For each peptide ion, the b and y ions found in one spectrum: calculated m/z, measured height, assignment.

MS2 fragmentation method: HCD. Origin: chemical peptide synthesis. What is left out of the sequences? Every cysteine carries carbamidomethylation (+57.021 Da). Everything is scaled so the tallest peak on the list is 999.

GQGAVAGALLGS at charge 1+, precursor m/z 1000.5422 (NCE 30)
186.087		300 <b2>,
243.109		400 <b3>,
276.155		220 <y3>,
314.146		689 <b4>,
389.239		150 <y4>,
413.214		420 <b5>,
484.251		579 <b6>,
517.298		70 <y6>,
541.273		280 <b7>,
588.335		230 <y7>,
612.310		999 <b8>,
687.404		50 <y8>,
725.394		989 <b9>,
838.478		320 <b10>,
895.500		90 <b11>

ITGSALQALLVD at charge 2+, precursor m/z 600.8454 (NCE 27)
134.045		100 <y1>,
215.139		140 <b2>,
233.113		779 <y2>,
346.197		110 <y3>,
430.230		80 <b5>,
459.281		30 <y4>,
543.314		50 <b6>,
671.372		70 <b7>,
742.409		639 <b8>,
855.493		999 <b9>,
968.578		639 <b10>

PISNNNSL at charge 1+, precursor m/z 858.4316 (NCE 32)
211.144		999 <b2>,
219.134		60 <y2>,
298.176		859 <b3>,
333.177		240 <y3>,
412.219		829 <b4>,
447.220		190 <y4>,
526.262		849 <b5>,
561.263		220 <y5>,
640.305		649 <b6>,
648.295		440 <y6>,
727.337		410 <b7>

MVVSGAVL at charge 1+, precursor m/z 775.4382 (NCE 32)
231.116		919 <b2>,
231.170		207 <y2>,
330.185		344 <b3>,
417.217		126 <b4>,
474.238		161 <b5>,
545.275		999 <b6>,
644.344		126 <b7>

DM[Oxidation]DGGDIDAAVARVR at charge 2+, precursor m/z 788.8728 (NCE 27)
175.119		50 <y1>,
263.070		20 <b2>,
274.187		10 <y2>,
371.738		160 <y7^2+>,
485.793		260 <y9^2+>,
501.326		10 <y4>,
543.307		10 <y10^2+>,
571.817		10 <y11^2+>,
600.328		999 <y12^2+>,
607.166		20 <b6>,
657.842		230 <y13^2+>,
720.250		20 <b7>,
731.359		410 <y14^2+>,
742.468		170 <y7>,
835.277		40 <b8>,
857.495		20 <y8>,
970.579		20 <y9>

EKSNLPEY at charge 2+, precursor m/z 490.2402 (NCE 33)
182.081		999 <y1>,
258.145		90 <b2>,
311.124		20 <y2>,
345.177		10 <b3>,
408.177		240 <y3>,
459.220		40 <b4>,
572.304		90 <b5>,
798.399		50 <b7>

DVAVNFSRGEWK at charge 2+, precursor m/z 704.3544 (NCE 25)
147.113		220 <y1>,
215.103		400 <b2>,
286.140		809 <b3>,
333.192		689 <y2>,
385.208		180 <b4>,
499.251		30 <b5>,
512.254		160 <y8^2+>,
519.256		110 <y4>,
561.788		490 <y9^2+>,
597.307		989 <y10^2+>,
631.302		40 <b11^2+>,
646.320		30 <b6>,
646.841		579 <y11^2+>,
675.357		20 <y5>,
762.389		270 <y6>,
889.453		90 <b8>,
909.458		280 <y7>,
946.474		20 <b9>,
1023.501		889 <y8>,
1075.517		999 <b10>,
1122.569		310 <y9>,
1193.606		290 <y10>,
1261.596		330 <b11>

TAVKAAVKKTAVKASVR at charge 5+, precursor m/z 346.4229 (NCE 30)
173.092		160 <b2>,
175.119		220 <y1>,
272.160		90 <b3>,
274.187		80 <y2>,
280.679		180 <y5^2+>,
320.538		50 <y9^3+>,
330.214		90 <y6^2+>,
361.219		440 <y3>,
363.236		40 <y10^3+>,
365.732		90 <y7^2+>,
400.255		70 <b4>,
416.256		200 <y8^2+>,
419.938		100 <y12^3+>,
432.257		999 <y4>,
443.617		210 <y13^3+>,
449.298		110 <b9^2+>,
471.293		60 <b5>,
480.303		260 <y9^2+>,
486.316		260 <y14^3+>,
544.351		160 <y10^2+>,
560.352		470 <y5>,
593.885		70 <y11^2+>,
629.404		110 <y12^2+>,
659.420		110 <y6>,
664.922		240 <y13^2+>,
730.457		140 <y7>,
769.493		90 <b8>,
831.505		230 <y8>,
959.600		60 <y9>

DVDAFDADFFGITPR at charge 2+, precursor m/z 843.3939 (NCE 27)
175.119		40 <y1>,
215.103		340 <b2>,
272.172		400 <y2>,
330.130		759 <b3>,
373.219		999 <y3>,
401.167		619 <b4>,
486.303		70 <y4>,
543.325		450 <y5>,
548.235		160 <b5>,
643.314		30 <y11^2+>,
663.262		90 <b6>,
690.393		310 <y6>,
734.299		90 <b7>,
837.462		260 <y7>,
849.326		70 <b8>,
952.489		370 <y8>,
996.395		70 <b9>,
1023.526		350 <y9>,
1138.553		719 <y10>,
1143.463		40 <b10>,
1200.484		50 <b11>,
1285.621		480 <y11>,
1313.568		30 <b12>,
1356.658		110 <y12>,
1471.685		130 <y13>

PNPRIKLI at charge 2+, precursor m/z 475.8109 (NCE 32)
132.102		150 <y1>,
212.103		440 <b2>,
245.186		130 <y2>,
353.722		120 <b6^2+>,
370.263		40 <y6^2+>,
373.281		20 <y3>,
410.264		360 <b7^2+>,
427.285		40 <y7^2+>,
465.257		50 <b4>,
578.341		30 <b5>,
642.466		20 <y5>,
706.436		370 <b6>,
739.519		999 <y6>,
819.520		100 <b7>,
853.562		330 <y7>

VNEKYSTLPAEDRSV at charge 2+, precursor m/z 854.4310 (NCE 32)
214.119		240 <b2>,
343.161		210 <b3>,
361.219		160 <y3>,
471.256		60 <b4>,
476.246		140 <y4>,
605.289		30 <y5>,
634.320		230 <b5>,
674.325		30 <b12^2+>,
676.326		50 <y6>,
683.354		140 <y12^2+>,
721.352		50 <b6>,
747.875		50 <y13^2+>,
752.376		10 <b13^2+>,
773.379		999 <y7>,
795.892		10 <b14^2+>,
804.897		100 <y14^2+>,
822.399		30 <b7>,
886.463		220 <y8>,
935.483		60 <b8>,
987.511		220 <y9>,
1074.543		659 <y10>,
1237.606		619 <y11>,
1365.701		70 <y12>,
1494.743		30 <y13>

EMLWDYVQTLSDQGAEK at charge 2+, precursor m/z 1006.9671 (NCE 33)
147.113		70 <y1>,
261.090		999 <b2>,
276.155		90 <y2>,
347.193		60 <y3>,
374.174		420 <b3>,
404.214		320 <y4>,
532.273		480 <y5>,
560.254		100 <b4>,
647.299		270 <y6>,
675.281		130 <b5>,
734.332		789 <y7>,
838.344		110 <b6>,
847.416		440 <y8>,
937.412		70 <b7>,
948.463		759 <y9>,
1076.522		579 <y10>,
1175.590		549 <y11>,
1338.654		320 <y12>,
1453.681		370 <y13>,
1639.760		80 <y14>

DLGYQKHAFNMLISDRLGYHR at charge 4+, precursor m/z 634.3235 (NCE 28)
175.119		166 <y1>,
229.118		166 <b2>,
286.140		83 <b3>,
401.228		83 <y6^2+>,
421.711		42 <b7^2+>,
457.230		125 <b8^2+>,
492.258		999 <y12^3+>,
502.257		42 <y8^2+>,
558.799		250 <y9^2+>,
610.646		42 <y15^3+>,
615.341		250 <y10^2+>,
645.347		42 <y5>,
680.861		125 <y11^2+>,
696.030		83 <y17^3+>,
737.883		208 <y12^2+>,
750.385		83 <y18^3+>,
769.392		999 <y19^3+>,
811.417		166 <y13^2+>,
846.936		83 <y14^2+>